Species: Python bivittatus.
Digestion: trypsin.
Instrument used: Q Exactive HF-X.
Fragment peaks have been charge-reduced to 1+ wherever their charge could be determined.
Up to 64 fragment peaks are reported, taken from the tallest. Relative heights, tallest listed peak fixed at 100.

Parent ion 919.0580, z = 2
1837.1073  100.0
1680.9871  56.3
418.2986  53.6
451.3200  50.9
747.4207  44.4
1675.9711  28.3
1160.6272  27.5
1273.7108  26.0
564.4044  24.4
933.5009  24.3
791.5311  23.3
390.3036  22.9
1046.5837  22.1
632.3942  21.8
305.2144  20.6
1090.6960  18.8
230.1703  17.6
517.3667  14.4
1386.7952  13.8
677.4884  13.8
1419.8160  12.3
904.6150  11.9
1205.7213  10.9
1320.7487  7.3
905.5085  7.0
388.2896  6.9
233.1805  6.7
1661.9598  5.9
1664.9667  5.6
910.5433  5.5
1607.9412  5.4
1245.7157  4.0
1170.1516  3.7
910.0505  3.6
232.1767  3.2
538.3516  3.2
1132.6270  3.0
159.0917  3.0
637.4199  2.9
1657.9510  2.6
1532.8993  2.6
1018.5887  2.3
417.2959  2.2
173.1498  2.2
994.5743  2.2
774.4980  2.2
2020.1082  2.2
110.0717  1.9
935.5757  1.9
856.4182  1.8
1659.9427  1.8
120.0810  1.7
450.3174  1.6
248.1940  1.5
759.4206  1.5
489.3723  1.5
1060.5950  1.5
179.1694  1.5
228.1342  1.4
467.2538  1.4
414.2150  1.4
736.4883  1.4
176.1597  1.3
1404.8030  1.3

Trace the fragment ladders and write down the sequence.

Taking the precursor at m/z 919.0580 with its charge of 2+, we get a neutral mass of 1836.101 Da.

y ions: C-terminus first, starting mass water plus a proton (19.018):
y1 451.3200: +432.3022 = K(+304.21)
y2 564.4044: +113.0844 = L/I
y3 677.4884: +113.0840 = L/I
y4 791.5311: +114.0427 = N
y5 904.6150: +113.0839 = L/I
y6 1090.6960: +186.0810 = W
y7 1205.7213: +115.0253 = D
y8 1320.7487: +115.0274 = D
y9 1419.8160: +99.0673 = V
From the last y ion to the whole peptide (MH+): 417.29 = L/I with the terminal +304.21

Here is the b series, read from the N-terminus and starting from a proton (1.007):
b1 418.2986: +417.2913 = L/I with the terminal +304.21
b2 517.3667: +99.0681 = V
b3 632.3942: +115.0275 = D
b4 747.4207: +115.0265 = D
b5 933.5009: +186.0802 = W
b6 1046.5837: +113.0828 = L/I
b7 1160.6272: +114.0435 = N
b8 1273.7108: +113.0836 = L/I
b9 1386.7952: +113.0844 = L/I
The whole peptide (MH+ - H2O) lies 432.30 above the last b ion, matching K(+304.21)

Result: [TMTpro]-IVDDWLNLLK[TMTpro], 1836.101 Da (calculated). The mass differences alone cannot distinguish L from I.

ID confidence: very high
Assignments:
159.09 immonium W
228.13 int. LN
305.21 cleaved tag
390.30 a1
414.22 int. WLN
418.30 b1
451.32 y1
489.37 a2
517.37 b2
564.40 y2
632.39 b3
677.49 y3
747.42 b4
774.50 y4-17
791.53 y4
904.62 y5
905.51 a5
910.05 p-18^2
910.54 p-17^2
933.50 b5
1018.59 a6
1046.58 b6
1090.70 y6
1132.63 a7
1160.63 b7
1205.72 y7
1245.72 a8
1273.71 b8
1320.75 y8
1386.80 b9
1419.82 y9
1837.11 p